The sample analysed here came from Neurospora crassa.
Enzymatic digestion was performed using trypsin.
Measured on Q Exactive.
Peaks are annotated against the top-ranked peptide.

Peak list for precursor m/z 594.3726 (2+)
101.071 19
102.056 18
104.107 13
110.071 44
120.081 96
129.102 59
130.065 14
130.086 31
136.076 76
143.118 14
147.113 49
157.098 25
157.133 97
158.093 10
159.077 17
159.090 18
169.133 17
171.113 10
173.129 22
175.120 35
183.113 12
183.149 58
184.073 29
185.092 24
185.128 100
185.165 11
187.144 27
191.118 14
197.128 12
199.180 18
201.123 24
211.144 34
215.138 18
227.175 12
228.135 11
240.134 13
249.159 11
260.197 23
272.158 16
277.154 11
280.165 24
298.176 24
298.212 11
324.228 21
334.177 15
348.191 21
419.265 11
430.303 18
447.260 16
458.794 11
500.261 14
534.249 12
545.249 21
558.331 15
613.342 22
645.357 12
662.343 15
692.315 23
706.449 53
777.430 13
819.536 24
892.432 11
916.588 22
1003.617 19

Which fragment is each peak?
| m/z | ion |
|---|---|
| 129.102 | y1-H2O |
| 130.086 | y1-NH3 |
| 136.076 | immonium Y |
| 147.113 | y1 |
| 157.133 | a2 |
| 185.128 | b2 |
| 260.197 | y2 |
| 272.158 | b3 |
| 280.165 | internal SPI-H2O |
| 298.176 | internal SPI |
| 324.228 | internal PIL |
| 334.177 | internal YAV |
| 348.191 | internal LYA |
| 430.303 | y4 |
| 447.260 | internal LYAV |
| 458.794 | y8++ |
| 558.331 | internal PILYA |
| 706.449 | y6 |
| 819.536 | y7 |
| 916.588 | y8 |
| 1003.617 | y9 |

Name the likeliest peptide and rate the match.
1. IASPILYAVLK [99%]

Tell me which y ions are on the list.
y1, y2, y4, y6, y7, y8 and y9.

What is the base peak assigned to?
The ion b2 gives the peak at m/z 185.128; it corresponds to the first 2 residues (IA), charge 1+.